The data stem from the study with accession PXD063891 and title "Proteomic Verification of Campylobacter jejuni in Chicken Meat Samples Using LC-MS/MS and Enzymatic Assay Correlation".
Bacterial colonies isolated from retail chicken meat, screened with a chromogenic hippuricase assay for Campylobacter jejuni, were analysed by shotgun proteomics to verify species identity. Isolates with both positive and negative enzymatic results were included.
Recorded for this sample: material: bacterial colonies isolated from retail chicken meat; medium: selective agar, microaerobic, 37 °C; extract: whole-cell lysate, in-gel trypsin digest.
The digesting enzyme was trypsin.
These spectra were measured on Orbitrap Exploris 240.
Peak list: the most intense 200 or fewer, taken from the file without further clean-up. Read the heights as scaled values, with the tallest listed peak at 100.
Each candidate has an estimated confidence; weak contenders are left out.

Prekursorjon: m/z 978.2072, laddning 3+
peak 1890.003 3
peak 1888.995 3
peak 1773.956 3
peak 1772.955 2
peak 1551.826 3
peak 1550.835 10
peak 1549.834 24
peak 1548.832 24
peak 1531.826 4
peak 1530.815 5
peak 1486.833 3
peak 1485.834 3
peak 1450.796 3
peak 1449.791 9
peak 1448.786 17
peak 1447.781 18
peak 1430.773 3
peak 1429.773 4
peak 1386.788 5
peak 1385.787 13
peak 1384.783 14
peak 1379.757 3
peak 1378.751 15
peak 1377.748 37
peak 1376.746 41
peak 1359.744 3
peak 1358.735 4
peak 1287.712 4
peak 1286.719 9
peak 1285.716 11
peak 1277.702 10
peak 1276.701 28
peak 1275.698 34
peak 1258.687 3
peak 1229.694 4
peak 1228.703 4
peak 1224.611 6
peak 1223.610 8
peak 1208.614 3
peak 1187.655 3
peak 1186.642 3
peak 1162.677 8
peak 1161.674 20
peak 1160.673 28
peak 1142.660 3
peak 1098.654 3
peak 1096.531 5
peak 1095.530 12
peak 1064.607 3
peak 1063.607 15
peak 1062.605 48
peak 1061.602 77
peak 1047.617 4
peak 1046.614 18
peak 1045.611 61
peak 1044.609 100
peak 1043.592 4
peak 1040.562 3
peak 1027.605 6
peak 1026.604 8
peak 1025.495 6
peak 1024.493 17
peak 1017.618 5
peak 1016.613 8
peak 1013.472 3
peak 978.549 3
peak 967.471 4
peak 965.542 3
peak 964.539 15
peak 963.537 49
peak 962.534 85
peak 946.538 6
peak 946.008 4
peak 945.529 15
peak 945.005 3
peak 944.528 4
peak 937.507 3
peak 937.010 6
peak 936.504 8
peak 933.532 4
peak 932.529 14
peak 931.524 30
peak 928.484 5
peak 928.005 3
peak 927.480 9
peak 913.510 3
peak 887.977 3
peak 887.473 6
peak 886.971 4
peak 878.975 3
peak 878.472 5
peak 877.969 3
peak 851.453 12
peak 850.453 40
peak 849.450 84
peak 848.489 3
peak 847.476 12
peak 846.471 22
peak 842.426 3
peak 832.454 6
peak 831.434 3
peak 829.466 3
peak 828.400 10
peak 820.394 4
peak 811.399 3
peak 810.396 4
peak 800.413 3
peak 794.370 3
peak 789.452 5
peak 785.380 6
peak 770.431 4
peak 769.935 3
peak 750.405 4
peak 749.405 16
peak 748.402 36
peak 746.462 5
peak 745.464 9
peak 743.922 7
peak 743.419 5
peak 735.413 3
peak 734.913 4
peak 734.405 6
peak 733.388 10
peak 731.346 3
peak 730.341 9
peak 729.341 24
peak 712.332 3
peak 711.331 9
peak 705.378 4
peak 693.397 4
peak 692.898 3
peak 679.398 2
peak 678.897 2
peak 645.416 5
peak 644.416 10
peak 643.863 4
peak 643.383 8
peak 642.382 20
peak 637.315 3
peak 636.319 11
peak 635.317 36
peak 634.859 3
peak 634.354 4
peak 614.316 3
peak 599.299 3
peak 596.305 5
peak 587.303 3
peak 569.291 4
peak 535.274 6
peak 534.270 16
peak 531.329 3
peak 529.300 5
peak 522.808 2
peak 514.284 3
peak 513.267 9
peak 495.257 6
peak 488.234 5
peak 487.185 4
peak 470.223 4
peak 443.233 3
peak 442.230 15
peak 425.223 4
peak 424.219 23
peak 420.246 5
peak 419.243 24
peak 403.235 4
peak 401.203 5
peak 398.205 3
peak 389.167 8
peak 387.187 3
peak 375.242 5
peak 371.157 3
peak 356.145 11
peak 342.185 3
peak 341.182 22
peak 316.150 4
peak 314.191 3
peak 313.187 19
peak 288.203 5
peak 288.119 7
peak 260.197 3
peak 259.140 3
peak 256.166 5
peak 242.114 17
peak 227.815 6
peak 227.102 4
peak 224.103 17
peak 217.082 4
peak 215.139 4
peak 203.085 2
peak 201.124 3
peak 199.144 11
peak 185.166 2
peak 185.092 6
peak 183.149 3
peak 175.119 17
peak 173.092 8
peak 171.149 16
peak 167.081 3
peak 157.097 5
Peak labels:
175.119 y1 +R
288.203 y2 +L
419.243 y3 +M
534.270 y4 +D
635.317 y5 +T
748.402 y6 +I
849.450 y7 +T
962.534 y8 +L
1061.602 y9 +V
1160.673 y10 +V
1275.698 y11 +D
1376.746 y12 +T
1447.781 y13 +A
1548.832 y14 +T
1888.995 y18
945.005 y18++
199.144 b2 +VV
256.166 b3 +G
403.235 b4 +F
531.329 b5 +K
644.416 b6 +L
745.464 b7 +T
931.524 b9 +GE
1044.609 b10 +I
522.808 b10++
1228.703 b12 +PS
1285.716 b13 +G
1384.783 b14 +V
692.898 b14++
1485.834 b15 +T
743.419 b15++
829.466 b17++ +AT
1772.955 b18 +D
886.971 b18++
936.504 b19++ +V
831.434 y7-H2O
944.528 y8-H2O
1043.592 y9-H2O
1142.660 y10-H2O
1358.735 y12-H2O
1429.773 y13-H2O
1530.815 y14-H2O
887.473 y17-H2O++
913.510 b9-H2O
1026.604 b10-H2O
634.354 b13-H2O++
769.935 b16-H2O++
770.431 b16-NH3++
877.969 b18-H2O++
928.005 b19-NH3++
171.149 a2
375.242 a4
1016.613 a10
157.097 int. VG
167.081 int. PS-H2O
173.092 int. TA
185.092 int. PS
201.124 int. VT
215.139 int. LT
217.082 int. TD
224.103 int. PSG-H2O
242.114 int. PSG
288.119 int. TGE
316.150 int. TDV
341.182 int. PSGV
387.187 int. ATDV
389.167 int. TATD
401.203 int. LTGE
442.230 int. PSGVT
513.267 int. PSGVTA
342.185 int. PSGV isotope
420.246 y3 isotope
443.233 int. PSGVT isotope
535.274 y4 isotope
634.859 b13-H2O++ isotope
636.319 y5 isotope
645.416 b6 isotope
693.397 b14++ isotope
743.922 b15++ isotope
746.462 b7 isotope
749.405 y6 isotope
750.405 y6 2nd isotope
850.453 y7 isotope
851.453 y7 2nd isotope
878.472 b18-H2O++ isotope
878.975 b18-H2O++ 2nd isotope
887.977 y17-H2O++ isotope
932.529 b9 isotope
933.532 b9 2nd isotope
937.010 b19++ isotope
937.507 b19++ 2nd isotope
963.537 y8 isotope
964.539 y8 2nd isotope
965.542 y8 3rd isotope
1017.618 a10 isotope
1027.605 b10-H2O isotope
1045.611 b10 isotope
1046.614 b10 2nd isotope
1047.617 b10 3rd isotope
1062.605 y9 isotope
1063.607 y9 2nd isotope
1064.607 y9 3rd isotope
1161.674 y10 isotope
1162.677 y10 2nd isotope
1276.701 y11 isotope
1277.702 y11 2nd isotope
1286.719 b13 isotope
1287.712 b13 2nd isotope
1359.744 y12-H2O isotope
1377.748 y12 isotope
1378.751 y12 2nd isotope
1379.757 y12 3rd isotope
1385.787 b14 isotope
1386.788 b14 2nd isotope
1430.773 y13-H2O isotope
1448.786 y13 isotope
1449.791 y13 2nd isotope
1450.796 y13 3rd isotope
1486.833 b15 isotope
1531.826 y14-H2O isotope
1549.834 y14 isotope
1550.835 y14 2nd isotope
1551.826 y14 3rd isotope
1773.956 b18 isotope
1890.003 y18 isotope
Leading candidate: VVGFKLTGEIPSGVTATDVVLTITDMLR (confident)
PTMs: none
Chemical formula: C131H222N32O41S
Calculated mass: 2931.5991 Da
Error: +0.2 ppm
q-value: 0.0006